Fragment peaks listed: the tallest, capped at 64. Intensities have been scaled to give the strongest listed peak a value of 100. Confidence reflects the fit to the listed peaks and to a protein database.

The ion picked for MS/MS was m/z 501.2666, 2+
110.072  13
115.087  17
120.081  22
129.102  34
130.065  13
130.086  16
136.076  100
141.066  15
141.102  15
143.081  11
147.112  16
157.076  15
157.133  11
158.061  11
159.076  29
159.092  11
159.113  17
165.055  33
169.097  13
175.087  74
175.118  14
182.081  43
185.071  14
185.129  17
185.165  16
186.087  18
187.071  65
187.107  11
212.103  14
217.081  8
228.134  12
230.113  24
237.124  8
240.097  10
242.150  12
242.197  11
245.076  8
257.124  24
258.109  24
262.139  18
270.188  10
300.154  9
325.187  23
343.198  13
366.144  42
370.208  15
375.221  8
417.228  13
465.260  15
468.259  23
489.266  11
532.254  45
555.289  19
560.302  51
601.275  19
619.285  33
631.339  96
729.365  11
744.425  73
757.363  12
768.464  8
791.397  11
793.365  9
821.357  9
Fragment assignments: y1 at 147.11; y2 at 262.14; y3 at 375.22; y4 at 489.27; y5 at 560.30; y6 at 631.34; y7 at 744.43; b2 at 187.07; b3 at 258.11; y1-H2O at 129.10; y1-NH3 at 130.09; b3-H2O at 240.10; a2 at 159.08; a3 at 230.11; int AAN at 257.12; int N(+0.98)AL at 300.15; int LAAN at 370.21
Candidate: AN(+0.98)ALAANLDK [98%]
Formula: C42H72N12O16; Theoretical neutral mass: 1000.5189 Da; Cleavages seen: 8 of 9; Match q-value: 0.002; Measured neutral mass: 1000.519 Da

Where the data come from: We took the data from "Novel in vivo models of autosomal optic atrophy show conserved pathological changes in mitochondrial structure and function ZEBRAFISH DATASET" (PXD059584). Species: Danio rerio. Experimental condition: material: larval heads. Proteolysis was carried out with trypsin. Which instrument? Q Exactive. The peak lists were processed by MaxQuant, which moves fragments of known charge to their 1+ m/z.